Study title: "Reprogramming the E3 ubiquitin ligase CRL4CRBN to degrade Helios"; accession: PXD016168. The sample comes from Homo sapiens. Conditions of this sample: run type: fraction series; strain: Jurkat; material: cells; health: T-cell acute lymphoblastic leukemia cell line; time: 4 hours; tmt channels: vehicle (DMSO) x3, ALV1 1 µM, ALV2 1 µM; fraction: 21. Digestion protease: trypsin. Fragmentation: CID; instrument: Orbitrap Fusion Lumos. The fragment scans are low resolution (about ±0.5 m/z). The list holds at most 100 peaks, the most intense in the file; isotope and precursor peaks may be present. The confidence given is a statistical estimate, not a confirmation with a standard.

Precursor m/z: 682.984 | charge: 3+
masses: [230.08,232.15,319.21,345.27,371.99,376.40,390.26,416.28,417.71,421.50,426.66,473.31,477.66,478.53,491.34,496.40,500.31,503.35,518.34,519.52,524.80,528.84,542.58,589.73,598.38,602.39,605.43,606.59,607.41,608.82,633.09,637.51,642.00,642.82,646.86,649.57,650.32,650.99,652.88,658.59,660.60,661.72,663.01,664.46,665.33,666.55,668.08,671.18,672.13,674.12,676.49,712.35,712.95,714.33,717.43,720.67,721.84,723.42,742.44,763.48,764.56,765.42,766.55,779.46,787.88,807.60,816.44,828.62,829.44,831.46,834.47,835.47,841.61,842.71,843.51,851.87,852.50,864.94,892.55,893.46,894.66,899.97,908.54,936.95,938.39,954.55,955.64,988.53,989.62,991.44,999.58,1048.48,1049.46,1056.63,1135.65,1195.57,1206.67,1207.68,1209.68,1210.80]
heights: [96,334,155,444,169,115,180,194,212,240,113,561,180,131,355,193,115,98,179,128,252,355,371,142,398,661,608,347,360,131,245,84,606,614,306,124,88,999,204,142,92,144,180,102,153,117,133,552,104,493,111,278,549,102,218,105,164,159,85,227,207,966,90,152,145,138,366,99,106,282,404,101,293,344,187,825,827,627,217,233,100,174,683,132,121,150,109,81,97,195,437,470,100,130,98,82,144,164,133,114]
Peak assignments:
232.15 → y2
345.27 → y3
416.28 → y4
473.31 → y5
496.40 → y9²⁺
503.35 → b3
524.80 → y10²⁺
528.84 → b8²⁺
598.38 → y11²⁺
602.39 → y6 or b4
608.82 → b9²⁺
642.00 → y12²⁺
717.43 → y7
723.42 → y13²⁺ or b11²⁺
765.42 → b5
766.55 → b5 iso1
787.88 → b12²⁺
816.44 → b13²⁺
831.46 → y8
834.47 → b6-H2O
851.87 → b14²⁺
852.50 → b6
908.54 → b15²⁺
936.95 → b16²⁺
991.44 → y9
999.58 → b7
1048.48 → y10
1049.46 → y10 iso1
1056.63 → b8
1195.57 → y11
Call: [+229.1629]-SGQ[+0.9840]VYSFGC[+57.0215]NDEGALGR (confidence 0.95)
Theoretical neutral mass: 2045.9316 Da; Explained intensity: 42%; Backbone bonds with an ion: 12 of 16; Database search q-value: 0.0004; Source protein: Regulator of chromosome condensation (RCC1, P18754); Position in protein: 85-101; Order not fixed by the main ion series: S1-Q3, V4-Y5, D11-E12